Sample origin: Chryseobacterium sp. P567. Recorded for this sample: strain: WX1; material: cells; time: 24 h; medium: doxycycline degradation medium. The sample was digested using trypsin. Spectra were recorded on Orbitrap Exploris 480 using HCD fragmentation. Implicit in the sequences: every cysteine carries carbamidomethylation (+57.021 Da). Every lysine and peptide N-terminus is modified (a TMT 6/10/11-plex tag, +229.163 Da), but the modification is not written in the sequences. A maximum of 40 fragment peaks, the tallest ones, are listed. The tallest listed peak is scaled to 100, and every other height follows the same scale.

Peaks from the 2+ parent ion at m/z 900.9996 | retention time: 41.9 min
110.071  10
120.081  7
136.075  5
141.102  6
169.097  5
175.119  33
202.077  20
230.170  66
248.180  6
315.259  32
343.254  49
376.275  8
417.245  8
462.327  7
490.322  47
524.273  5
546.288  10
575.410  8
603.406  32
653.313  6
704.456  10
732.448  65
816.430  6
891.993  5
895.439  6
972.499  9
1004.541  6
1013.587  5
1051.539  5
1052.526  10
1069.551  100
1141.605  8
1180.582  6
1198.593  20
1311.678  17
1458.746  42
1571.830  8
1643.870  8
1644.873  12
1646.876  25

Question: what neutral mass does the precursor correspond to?
The expression (m/z − 1.00728) × 2 evaluates to 1799.985 Da.

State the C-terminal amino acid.
Arginine, R.

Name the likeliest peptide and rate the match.
IFIEPPSIEELER
Confidence: 0.99

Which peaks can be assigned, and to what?
120.08	F immonium
175.12	y1
230.17	whole tag
315.26	a1
343.25	b1
417.25	y3
462.33	a2
490.32	b2
524.27	internal PPSIE
546.29	y4
575.41	a3
603.41	b3
653.31	internal PPSIEE
704.46	a4
732.45	b4
891.99	precursor-H2O++
972.50	y8
1013.59	b7
1051.54	y9-H2O
1052.53	y9-NH3
1069.55	y9
1180.58	y10-H2O
1198.59	y10
1311.68	y11
1458.75	y12